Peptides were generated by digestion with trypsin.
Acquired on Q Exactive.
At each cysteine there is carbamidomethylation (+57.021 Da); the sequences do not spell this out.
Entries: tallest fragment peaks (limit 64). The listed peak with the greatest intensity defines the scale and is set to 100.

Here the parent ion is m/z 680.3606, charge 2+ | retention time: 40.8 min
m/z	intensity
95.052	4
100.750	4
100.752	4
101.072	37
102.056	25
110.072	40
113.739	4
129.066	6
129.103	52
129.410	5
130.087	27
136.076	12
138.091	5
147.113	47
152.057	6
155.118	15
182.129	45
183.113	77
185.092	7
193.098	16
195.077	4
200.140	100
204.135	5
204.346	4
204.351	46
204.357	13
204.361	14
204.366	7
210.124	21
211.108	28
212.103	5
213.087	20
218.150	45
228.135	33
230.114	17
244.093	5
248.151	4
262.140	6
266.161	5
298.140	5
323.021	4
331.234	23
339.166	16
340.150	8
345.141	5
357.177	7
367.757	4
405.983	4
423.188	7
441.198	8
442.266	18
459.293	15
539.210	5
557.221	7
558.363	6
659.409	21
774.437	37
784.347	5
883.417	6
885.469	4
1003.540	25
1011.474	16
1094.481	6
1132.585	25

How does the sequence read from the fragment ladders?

Precursor at m/z 680.3606 and 2+, hence neutral mass 1358.707 Da.

y ladder (C-terminus first), start = water + proton (19.018):
y1 147.113: +128.095 = K
y2 218.150: +71.037 = A
y3 331.234: +113.084 = L/I
y4 459.293: +128.059 = Q
y5 558.363: +99.070 = V
y6 659.409: +101.046 = T
y7 774.437: +115.028 = D
y9 1003.540: +229.103 = a mass that would fit Q + T
y10 1132.585: +129.045 = E
Last y -> MH+ (whole peptide): 227.13 = a mass that would fit A + R, or L/I + N, or Q + V

b series, N-terminal end first, starting from the mass of a proton (1.007):
b2 228.135: +227.128 = a mass that would fit A + R, or L/I + N, or Q + V
b3 357.177: +129.042 = E

Combined: {227.128}E{229.103}DTVQLAK. These steps give only the mass of each gap. L stands for leucine or isoleucine, which have the same mass.

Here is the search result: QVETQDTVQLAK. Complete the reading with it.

227.128: QV, 227.127 by calculation
229.103: TQ, 229.106 by calculation
Peptide mass: 1358.704 Da (calculated).

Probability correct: 99%
Fragment ions:
- a2, 200.140
- y1-H2O, 129.103
- y1, 147.113
- y2, 218.150
- y7, 774.437
- a1, 101.072
- b2, 228.135
- b2-NH3, 211.108
- y1-NH3, 130.087
- y10, 1132.585
- immonium E, 102.056
- y9, 1003.540
- y3, 331.234
- b2-H2O, 210.124
- y6, 659.409
- y4-NH3, 442.266
- int TQ, 230.114
- b3-H2O, 339.166
- b9-H2O, 1011.474
- y4, 459.293
- b4-NH3, 441.198
- b3-NH3, 340.150
- b3, 357.177
- b8-H2O, 883.417
- y5, 558.363
- b7-H2O, 784.347
- int TQ-H2O, 212.103
- int TQD, 345.141
- int QD, 244.093
- y8-NH3, 885.469